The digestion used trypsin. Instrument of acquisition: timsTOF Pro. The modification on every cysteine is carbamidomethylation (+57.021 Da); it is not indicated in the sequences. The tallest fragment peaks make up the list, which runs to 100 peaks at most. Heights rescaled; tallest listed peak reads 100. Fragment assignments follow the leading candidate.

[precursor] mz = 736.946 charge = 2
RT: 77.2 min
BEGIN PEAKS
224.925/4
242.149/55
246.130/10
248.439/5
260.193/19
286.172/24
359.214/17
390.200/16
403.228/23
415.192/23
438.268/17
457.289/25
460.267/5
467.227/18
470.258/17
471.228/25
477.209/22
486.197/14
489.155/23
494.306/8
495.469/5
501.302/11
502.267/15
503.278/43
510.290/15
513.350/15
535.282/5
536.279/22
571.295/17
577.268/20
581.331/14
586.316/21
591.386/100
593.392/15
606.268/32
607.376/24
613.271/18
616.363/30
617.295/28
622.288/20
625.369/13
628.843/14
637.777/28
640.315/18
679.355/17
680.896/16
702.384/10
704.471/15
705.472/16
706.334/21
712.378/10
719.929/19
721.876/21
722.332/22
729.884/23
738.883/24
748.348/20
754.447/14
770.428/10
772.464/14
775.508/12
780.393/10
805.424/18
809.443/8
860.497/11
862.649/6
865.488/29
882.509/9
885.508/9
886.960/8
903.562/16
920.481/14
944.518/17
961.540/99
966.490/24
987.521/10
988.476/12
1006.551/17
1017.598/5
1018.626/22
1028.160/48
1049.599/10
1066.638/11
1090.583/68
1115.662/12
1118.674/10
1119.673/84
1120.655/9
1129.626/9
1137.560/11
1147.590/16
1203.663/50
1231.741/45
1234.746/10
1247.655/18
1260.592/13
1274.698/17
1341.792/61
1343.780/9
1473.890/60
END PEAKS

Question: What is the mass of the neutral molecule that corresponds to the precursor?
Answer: Using (m/z − 1.00728) × 2, the mass is 1471.877 Da.

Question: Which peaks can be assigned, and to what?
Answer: 260.193 y2 +IK, 591.386 y5 +IAF, 704.471 y6 +I, 775.508 y7 +A, 903.562 y8 +Q, 1017.598 y9 +N, 1118.674 y10 +T, 1231.741 y11 +L, 616.363 y11++, 242.149 b2 +IQ, 882.509 b8, 1066.638 b10 +IA, 607.376 y11-H2O++, 1341.792 y12-H2O, 438.268 b4-H2O, 865.488 b8-NH3, 1049.599 b10-NH3, 415.192 internal TNQA

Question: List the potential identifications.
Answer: IQLTNQAIIAFIK
Assignment confidence: very high

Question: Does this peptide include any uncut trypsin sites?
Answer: Zero.

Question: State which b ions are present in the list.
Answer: b2, b8 and b10.

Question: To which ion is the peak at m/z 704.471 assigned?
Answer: That's y6 at m/z 704.471, in other words the last 6 residues (IIAFIK), charge 1+.

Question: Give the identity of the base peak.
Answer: Peak at m/z 591.386, assigned y5: the last 5 residues (IAFIK), charge 1+.